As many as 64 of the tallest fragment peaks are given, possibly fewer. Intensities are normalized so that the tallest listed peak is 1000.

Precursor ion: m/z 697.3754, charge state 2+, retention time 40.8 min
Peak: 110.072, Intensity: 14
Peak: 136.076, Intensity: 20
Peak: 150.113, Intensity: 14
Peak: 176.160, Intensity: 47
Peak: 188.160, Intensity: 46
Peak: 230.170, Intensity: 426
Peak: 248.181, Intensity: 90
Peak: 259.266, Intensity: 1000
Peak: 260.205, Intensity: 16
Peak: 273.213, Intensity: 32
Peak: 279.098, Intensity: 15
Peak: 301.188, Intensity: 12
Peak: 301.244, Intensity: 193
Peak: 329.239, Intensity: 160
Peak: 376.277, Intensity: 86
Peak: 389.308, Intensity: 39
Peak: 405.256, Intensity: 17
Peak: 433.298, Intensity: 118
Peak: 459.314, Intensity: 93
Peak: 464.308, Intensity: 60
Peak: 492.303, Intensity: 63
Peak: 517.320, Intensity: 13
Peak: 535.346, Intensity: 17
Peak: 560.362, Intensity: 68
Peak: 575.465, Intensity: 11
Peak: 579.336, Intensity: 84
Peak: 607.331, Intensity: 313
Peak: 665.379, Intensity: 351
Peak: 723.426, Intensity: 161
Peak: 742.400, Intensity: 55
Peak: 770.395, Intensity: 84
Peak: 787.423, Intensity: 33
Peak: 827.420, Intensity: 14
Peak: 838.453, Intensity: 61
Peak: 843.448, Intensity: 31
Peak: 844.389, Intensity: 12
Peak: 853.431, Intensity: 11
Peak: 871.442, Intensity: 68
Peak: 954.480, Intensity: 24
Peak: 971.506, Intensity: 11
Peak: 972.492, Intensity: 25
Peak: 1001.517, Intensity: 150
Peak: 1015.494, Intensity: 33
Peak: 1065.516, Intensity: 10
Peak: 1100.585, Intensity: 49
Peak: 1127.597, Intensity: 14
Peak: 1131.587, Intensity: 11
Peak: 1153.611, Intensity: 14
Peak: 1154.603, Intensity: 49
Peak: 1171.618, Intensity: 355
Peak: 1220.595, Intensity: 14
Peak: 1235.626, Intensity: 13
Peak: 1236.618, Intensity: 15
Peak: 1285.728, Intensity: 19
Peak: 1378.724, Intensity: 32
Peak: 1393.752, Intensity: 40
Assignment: [TMT6plex]-VYDYTM[Oxidation]K[TMT6plex] (very strong)
Molecular formula: C58[13C]8H102N10[15N]2O18S; Monoisotopic mass: 1392.7365 Da; Mass error: -0.2 ppm; Matched intensity: 55%; Bonds covered: 6 of 6; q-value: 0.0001; Protein match: Bifunctional malic/malolactic enzyme (ytsJ, O34962); Residues: 54-60; Protein's organism: Bacillus subtilis; Precursor neutral mass: 1392.736 Da
Fragment annotation: 136.076 = immonium Y, 230.170 = intact tag, 301.244 = a1, 329.239 = b1, 376.277 = y1, 459.314 = y2-CH4SO, 464.308 = a2, 492.303 = b2, 560.362 = y3-CH4SO, 579.336 = a3, 607.331 = b3, 665.379 = p-CH4SO^2+, 723.426 = y4-CH4SO, 742.400 = a4, 770.395 = b4, 787.423 = y4, 838.453 = y5-CH4SO, 843.448 = a5, 853.431 = b5-H2O, 871.442 = b5, 954.480 = b6-CH4SO, 1001.517 = y6-CH4SO, 1065.516 = y6, 1393.752 = p

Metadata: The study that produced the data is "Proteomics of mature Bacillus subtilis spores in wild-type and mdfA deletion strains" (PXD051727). Sample species: Bacillus subtilis PY79. Recorded for this sample: strain: PY79; material: mature spores; extract: high pH reversed-phase peptide fraction; fraction: 4. For digestion, trypsin was used. Mass spectrometer: Orbitrap Fusion.